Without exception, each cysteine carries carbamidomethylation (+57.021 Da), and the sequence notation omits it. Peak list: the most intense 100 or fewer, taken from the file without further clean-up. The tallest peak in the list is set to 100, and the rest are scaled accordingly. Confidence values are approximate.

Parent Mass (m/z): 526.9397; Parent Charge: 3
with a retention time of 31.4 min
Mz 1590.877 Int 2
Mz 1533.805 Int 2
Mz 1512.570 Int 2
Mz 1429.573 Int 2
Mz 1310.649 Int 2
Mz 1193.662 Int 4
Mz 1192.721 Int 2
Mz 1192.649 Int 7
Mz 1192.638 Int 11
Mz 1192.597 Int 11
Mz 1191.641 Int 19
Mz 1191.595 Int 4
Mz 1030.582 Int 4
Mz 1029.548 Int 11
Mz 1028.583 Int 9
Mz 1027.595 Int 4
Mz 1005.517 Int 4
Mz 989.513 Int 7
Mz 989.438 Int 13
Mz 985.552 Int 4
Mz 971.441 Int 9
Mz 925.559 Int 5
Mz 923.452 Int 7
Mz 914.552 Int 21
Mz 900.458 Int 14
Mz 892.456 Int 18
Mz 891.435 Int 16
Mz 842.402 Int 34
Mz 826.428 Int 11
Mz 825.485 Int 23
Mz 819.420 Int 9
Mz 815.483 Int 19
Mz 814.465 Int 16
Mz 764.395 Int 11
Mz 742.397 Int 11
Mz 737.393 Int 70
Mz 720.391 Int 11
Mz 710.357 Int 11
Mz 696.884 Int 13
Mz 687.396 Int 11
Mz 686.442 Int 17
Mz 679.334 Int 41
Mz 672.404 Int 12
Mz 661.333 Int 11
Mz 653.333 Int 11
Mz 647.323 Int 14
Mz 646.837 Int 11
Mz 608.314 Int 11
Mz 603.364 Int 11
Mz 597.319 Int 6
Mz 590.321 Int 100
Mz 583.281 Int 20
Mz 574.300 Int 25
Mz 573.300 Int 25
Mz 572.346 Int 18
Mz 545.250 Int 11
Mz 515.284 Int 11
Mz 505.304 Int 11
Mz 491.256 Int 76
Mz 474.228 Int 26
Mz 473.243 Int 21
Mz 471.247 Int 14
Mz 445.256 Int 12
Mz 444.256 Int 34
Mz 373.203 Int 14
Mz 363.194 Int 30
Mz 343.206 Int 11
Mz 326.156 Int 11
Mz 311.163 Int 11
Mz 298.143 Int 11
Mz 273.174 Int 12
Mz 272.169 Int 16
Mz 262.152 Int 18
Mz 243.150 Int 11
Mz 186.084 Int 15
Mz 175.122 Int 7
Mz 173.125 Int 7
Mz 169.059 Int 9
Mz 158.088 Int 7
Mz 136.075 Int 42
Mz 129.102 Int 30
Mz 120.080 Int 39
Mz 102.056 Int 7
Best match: GKTSAYAYFVQTSR
Match probability: 90%
Matched intensity: 43%
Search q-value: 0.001
Observed mass: 1577.797 Da
Residues the ladder does not order: G1-Y6
Peak labels: 590.32 = y5 | 491.26 = y4 | 737.39 = y6 | 136.08 = immonium Y | 679.33 = b7 | 120.08 = immonium F | 842.40 = b8 | 363.19 = y3 | 474.23 = y4-NH3 | 573.30 = y5-NH3 | 473.24 = y4-H2O | 262.15 = y2 | 900.46 = y7 | 608.31 = b6 | 661.33 = b7-H2O | 175.12 = y1

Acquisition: Species of origin: Cyprinus carpio. Enzyme: trypsin. Measured on TripleTOF 5600.